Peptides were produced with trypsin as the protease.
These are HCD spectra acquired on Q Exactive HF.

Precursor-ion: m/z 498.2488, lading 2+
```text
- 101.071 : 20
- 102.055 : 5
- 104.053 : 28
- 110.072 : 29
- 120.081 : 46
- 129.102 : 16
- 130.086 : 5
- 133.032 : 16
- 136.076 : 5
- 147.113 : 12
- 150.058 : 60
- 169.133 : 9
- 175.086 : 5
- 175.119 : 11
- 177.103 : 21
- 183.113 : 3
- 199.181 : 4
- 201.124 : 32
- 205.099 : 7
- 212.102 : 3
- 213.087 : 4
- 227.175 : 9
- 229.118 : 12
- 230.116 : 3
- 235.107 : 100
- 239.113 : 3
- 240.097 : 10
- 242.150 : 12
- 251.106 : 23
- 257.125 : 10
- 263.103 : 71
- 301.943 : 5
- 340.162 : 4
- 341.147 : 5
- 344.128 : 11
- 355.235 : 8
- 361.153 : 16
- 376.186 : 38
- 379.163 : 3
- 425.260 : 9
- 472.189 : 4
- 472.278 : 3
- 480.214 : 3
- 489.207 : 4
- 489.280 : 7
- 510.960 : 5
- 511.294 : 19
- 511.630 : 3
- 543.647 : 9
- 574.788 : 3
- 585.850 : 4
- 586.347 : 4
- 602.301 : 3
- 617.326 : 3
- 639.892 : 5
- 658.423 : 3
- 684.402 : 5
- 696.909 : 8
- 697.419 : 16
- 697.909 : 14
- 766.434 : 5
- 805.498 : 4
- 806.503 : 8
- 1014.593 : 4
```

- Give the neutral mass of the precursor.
  First m/z − 1.00728, then × 2: 994.483 Da.

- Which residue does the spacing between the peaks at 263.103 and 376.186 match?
  A residue mass of 113.084, that of leucine or isoleucine (L/I), matches the observed gap of 113.083.

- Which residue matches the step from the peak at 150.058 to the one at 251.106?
  Taking the difference yields 101.048, in agreement with threonine (T), residue mass 101.048.

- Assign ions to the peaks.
  150.06 -> y1, 251.11 -> y2, 379.16 -> y3, 263.10 -> b2, 376.19 -> b3, 617.33 -> b5, 361.15 -> y3-18, 489.21 -> y4-18, 602.30 -> y5-18, 235.11 -> a2, 199.18 -> int. LL-28, 227.18 -> int. LL, 242.15 -> int. LQ, 257.13 -> int. QQ, 355.24 -> int. LLQ, 101.07 -> imm Q, 104.05 -> imm M, 120.08 -> imm F

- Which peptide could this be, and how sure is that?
  DFLLQQTM - 99%

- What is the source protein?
  Lactoylglutathione lyase (Glo1, Q9CPU0), residues 29 to 36.